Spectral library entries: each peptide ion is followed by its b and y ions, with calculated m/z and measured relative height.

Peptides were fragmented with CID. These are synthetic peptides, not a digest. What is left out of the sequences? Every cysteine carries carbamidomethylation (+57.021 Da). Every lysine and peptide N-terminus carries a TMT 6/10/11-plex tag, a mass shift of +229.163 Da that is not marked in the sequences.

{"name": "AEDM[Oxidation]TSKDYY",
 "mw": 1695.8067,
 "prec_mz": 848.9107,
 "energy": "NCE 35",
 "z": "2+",
 "m_z": [545.277, 676.842, 758.374, 817.429, 1152.544],
 "rel_int": [6, 11, 2, 100, 3],
 "annotation": ["b3", "b8^2", "b9^2", "y4", "y7"]}

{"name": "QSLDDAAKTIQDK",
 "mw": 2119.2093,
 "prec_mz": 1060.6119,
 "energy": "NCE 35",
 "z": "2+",
 "m_z": [358.229, 376.276, 445.261, 491.303, 558.345, 595.879, 619.361, 631.398, 644.369, 666.916, 673.372, 694.893, 724.430, 732.445, 751.435, 781.943, 788.399, 815.464, 833.493, 838.485, 859.436, 872.978, 882.001, 930.473, 1190.751, 1261.788, 1287.731, 1332.825, 1388.779, 1447.852, 1501.863, 1562.879, 1629.921, 1675.963, 1744.948, 1762.995],
 "rel_int": [8, 63, 5, 13, 7, 1, 18, 5, 2, 61, 64, 2, 52, 10, 4, 5, 100, 10, 17, 1, 12, 95, 24, 10, 8, 13, 17, 85, 11, 49, 12, 9, 11, 4, 72, 12],
 "annotation": ["b1", "y1", "b2", "y2", "b3", "y6^2", "y3", "y7^2", "b8^2", "y8^2", "b4", "b9^2", "y9^2", "y4", "b10^2", "y10^2", "b5", "b11^2", "y5", "y11^2", "b6", "b12^2", "y12^2", "b7", "y6", "y7", "b8", "y8", "b9", "y9", "b10", "y10", "b11", "y11", "b12", "y12"]}

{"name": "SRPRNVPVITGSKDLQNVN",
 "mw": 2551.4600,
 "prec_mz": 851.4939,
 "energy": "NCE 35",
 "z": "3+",
 "m_z": [420.754, 470.288, 473.303, 568.349, 570.356, 587.315, 624.891, 703.925, 726.457, 747.441, 807.457, 840.500, 983.584, 1040.126, 1104.155, 1118.640, 1161.176, 1203.653],
 "rel_int": [5, 2, 5, 5, 2, 2, 5, 2, 2, 5, 37, 100, 56, 5, 2, 5, 5, 2],
 "annotation": ["b5^2", "b6^2", "b2", "b8^2", "b3", "y5", "b9^2", "b11^2", "b4", "b12^2", "y13^2", "b5", "b14^2", "b15^2", "b16^2", "y18^2", "b17^2", "y9"]}

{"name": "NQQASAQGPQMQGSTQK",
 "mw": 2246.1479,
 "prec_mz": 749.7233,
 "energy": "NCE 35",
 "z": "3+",
 "m_z": [303.195, 344.213, 346.711, 375.221, 376.276, 439.251, 472.272, 504.334, 568.800, 600.330, 605.382, 617.327, 645.837, 671.367, 692.414, 709.867, 758.399, 788.901, 824.420, 829.437, 877.494, 888.449, 952.478, 957.495, 1008.535, 1014.517, 1136.593, 1233.646, 1239.628, 1290.667, 1370.668, 1498.727],
 "rel_int": [7, 7, 5, 3, 73, 13, 3, 72, 2, 15, 43, 67, 85, 52, 32, 35, 20, 13, 5, 45, 35, 5, 5, 100, 22, 48, 3, 5, 13, 10, 8, 2],
 "annotation": ["y3^2", "b1", "y4^2", "y5^2", "y1", "y6^2", "b2", "y2", "y8^2", "b3", "y3", "y9^2", "y10^2", "b4", "y4", "y11^2", "b5", "y13^2", "y14^2", "b6", "y6", "y15^2", "y16^2", "b7", "y7", "b8", "y8", "y9", "b10", "y10", "b11", "b12"]}

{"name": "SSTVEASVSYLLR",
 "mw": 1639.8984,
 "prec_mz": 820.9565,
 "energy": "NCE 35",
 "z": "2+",
 "m_z": [288.203, 317.202, 375.729, 401.287, 404.234, 419.245, 505.282, 564.350, 604.350, 651.382, 733.393, 750.451, 804.430, 837.483, 891.462, 908.520, 990.531, 1037.563, 1077.562, 1136.631, 1237.679, 1240.626, 1324.711, 1353.710, 1466.794],
 "rel_int": [4, 17, 1, 5, 16, 1, 44, 10, 47, 22, 93, 14, 49, 31, 32, 100, 15, 72, 23, 41, 30, 8, 42, 24, 21],
 "annotation": ["y2", "b1", "y6^2", "y3", "b2", "y7^2", "b3", "y4", "b4", "y5", "b5", "y6", "b6", "y7", "b7", "y8", "b8", "y9", "b9", "y10", "y11", "b10", "y12", "b11", "b12"]}

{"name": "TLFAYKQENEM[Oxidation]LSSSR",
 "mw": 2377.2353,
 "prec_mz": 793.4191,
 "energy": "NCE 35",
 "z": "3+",
 "m_z": [262.151, 331.218, 349.183, 436.215, 444.302, 549.299, 591.370, 655.897, 662.407, 696.334, 720.419, 777.440, 825.377, 841.961, 858.925, 894.443, 915.479, 939.420, 967.978, 972.021, 1015.537, 1024.520, 1059.053, 1068.463, 1102.569, 1182.729, 1196.521],
 "rel_int": [2, 17, 5, 9, 23, 11, 52, 50, 31, 16, 100, 41, 11, 86, 8, 16, 22, 33, 17, 19, 16, 27, 5, 6, 27, 2, 6],
 "annotation": ["y2", "b1", "y3", "y4", "b2", "y5", "b3", "b7^2", "b4", "y6", "b8^2", "b9^2", "y7", "b10^2", "y12^2", "y13^2", "b11^2", "y8", "y14^2", "b12^2", "b13^2", "y15^2", "b14^2", "y9", "b15^2", "b6", "y10"]}

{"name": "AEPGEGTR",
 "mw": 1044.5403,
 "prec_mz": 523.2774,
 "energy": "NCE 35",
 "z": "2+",
 "m_z": [175.119, 276.167, 301.207, 333.188, 430.250, 462.231, 584.324, 616.305, 713.367, 745.348, 770.388, 871.436],
 "rel_int": [10, 1, 14, 50, 94, 3, 12, 100, 63, 9, 12, 14],
 "annotation": ["y1", "y2", "b1", "y3", "b2", "y4", "b4", "y6", "b5", "y7", "b6", "b7"]}